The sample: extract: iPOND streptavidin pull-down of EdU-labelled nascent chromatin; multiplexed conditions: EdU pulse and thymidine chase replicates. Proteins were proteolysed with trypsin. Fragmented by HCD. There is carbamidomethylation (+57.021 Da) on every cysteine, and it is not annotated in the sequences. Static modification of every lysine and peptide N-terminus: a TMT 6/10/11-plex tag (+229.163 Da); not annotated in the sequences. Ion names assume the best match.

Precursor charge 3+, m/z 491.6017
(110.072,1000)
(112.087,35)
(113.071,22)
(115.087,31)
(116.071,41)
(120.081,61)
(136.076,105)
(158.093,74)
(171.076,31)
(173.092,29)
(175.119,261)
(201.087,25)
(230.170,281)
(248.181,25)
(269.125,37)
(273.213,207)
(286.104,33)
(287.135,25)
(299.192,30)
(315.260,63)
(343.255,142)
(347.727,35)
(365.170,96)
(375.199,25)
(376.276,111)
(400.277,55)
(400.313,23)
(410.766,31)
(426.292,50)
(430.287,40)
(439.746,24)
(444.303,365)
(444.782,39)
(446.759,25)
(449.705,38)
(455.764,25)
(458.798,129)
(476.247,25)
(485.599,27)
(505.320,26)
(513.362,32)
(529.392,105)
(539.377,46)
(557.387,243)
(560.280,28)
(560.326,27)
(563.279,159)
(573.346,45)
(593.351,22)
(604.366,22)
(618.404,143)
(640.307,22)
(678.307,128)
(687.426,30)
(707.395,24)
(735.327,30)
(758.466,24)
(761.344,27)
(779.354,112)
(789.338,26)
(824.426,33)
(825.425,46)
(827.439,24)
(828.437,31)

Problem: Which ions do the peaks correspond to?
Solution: imm(H) (110.072) | imm(R-NH3) (112.087) | y1-NH3 (158.093) | internal TA (173.092) | y1 (175.119) | internal AE (201.087) | whole tag (230.170) | y2-NH3 (287.135) | a1 (315.260) | b1 (343.255) | b4²⁺ (347.727) | y3 (375.199) | b2-H2O (426.292) | b2 (444.303) | b6-H2O²⁺ (446.759) | y8-H2O²⁺ (449.705) | b6²⁺ (455.764) | y4 (476.247) | precursor-H2O³⁺ (485.599) | a3 (529.392) | b3-H2O (539.377) | b3 (557.387) | y5 (563.279) | y6 (678.307) | y7-H2O (761.344) | y7 (779.354)

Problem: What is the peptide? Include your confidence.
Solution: ITLHTDSTAER, 99%

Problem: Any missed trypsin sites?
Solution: None present.

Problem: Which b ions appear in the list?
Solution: b1, b2, b3, b4 and b6.